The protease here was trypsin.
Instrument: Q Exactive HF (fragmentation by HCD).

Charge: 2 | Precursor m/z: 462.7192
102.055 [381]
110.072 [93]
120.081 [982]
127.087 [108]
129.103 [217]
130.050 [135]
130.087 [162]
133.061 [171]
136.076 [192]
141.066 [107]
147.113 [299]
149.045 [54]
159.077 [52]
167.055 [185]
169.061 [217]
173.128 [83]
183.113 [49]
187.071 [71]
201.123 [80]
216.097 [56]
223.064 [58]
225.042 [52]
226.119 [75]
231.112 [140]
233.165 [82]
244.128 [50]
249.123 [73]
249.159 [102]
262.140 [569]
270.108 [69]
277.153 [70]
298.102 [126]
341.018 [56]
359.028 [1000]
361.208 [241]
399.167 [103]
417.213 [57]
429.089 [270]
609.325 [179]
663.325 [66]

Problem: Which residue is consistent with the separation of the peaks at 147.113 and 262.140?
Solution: The distance between the peaks is 115.027, which fits the residue mass of aspartate (D), 115.027.

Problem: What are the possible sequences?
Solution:
#1 EGEFTVDK (secure)

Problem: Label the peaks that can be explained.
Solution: {"120.081": "imm. F", "262.140": "y2", "102.055": "a1", "147.113": "y1", "361.208": "y3", "169.061": "b2-18", "129.103": "y1-18", "609.325": "y5", "130.087": "y1-17", "231.112": "int. FT-18", "298.102": "b3-18", "173.128": "int. TV-28", "201.123": "int. TV", "249.123": "int. FT", "187.071": "b2", "159.077": "a2", "244.128": "y2-18", "183.113": "int. TV-18"}

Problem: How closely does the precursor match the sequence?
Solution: Compared with the calculated m/z (462.7191), the error amounts to +0.2 ppm.

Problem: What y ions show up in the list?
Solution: y1, y2, y3 and y5.

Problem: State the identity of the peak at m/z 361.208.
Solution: You are looking at y3 at m/z 361.208, which corresponds to the last 3 residues (VDK), charge 1+.

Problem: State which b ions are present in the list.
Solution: b2.